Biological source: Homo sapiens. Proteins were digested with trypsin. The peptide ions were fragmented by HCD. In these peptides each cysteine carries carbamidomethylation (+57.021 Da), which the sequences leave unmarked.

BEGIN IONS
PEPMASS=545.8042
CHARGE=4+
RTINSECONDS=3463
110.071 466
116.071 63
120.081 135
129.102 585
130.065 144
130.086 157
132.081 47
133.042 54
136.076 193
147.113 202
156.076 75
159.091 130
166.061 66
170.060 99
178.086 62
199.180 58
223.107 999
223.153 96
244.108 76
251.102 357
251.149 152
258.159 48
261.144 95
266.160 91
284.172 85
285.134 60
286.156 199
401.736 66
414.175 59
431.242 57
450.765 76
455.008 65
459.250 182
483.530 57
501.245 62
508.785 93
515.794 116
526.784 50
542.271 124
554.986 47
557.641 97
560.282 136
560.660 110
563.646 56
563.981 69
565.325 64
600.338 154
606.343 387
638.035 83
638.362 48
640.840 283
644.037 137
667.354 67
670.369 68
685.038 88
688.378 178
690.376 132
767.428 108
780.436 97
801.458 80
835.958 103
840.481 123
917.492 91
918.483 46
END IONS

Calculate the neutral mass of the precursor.
2179.188 Da = 4 × (m/z − 1.00728).

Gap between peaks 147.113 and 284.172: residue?
That is a gap of 137.059, so it matches histidine (H) (residue mass 137.059).

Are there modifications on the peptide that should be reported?
No, none to report.

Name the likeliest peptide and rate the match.
- SYIHIRPGQLDVLKEFHK - 0.99

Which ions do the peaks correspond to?
| m/z | ion |
|---|---|
| 147.113 | y1 |
| 284.172 | y2 |
| 431.242 | y3 |
| 560.282 | y4 |
| 688.378 | y5 |
| 801.458 | y6 |
| 450.765 | y7²⁺ |
| 840.481 | y14²⁺ |
| 560.660 | y14³⁺ |
| 606.343 | y15³⁺ |
| 455.008 | y15⁴⁺ |
| 644.037 | y16³⁺ |
| 251.102 | b2 |
| 501.245 | b4 |
| 526.784 | b9²⁺ |
| 640.840 | b11²⁺ |
| 690.376 | b12²⁺ |
| 129.102 | y1-H2O |
| 130.086 | y1-NH3 |
| 266.160 | y2-H2O |
| 542.271 | y4-H2O |
| 670.369 | y5-H2O |
| 223.107 | a2 |
| 223.153 | internal IH-CO |
| 251.149 | internal IH |
| 285.134 | internal FH |
| 414.175 | internal EFH |
| 110.071 | H immonium |
| 120.081 | F immonium |
| 136.076 | Y immonium |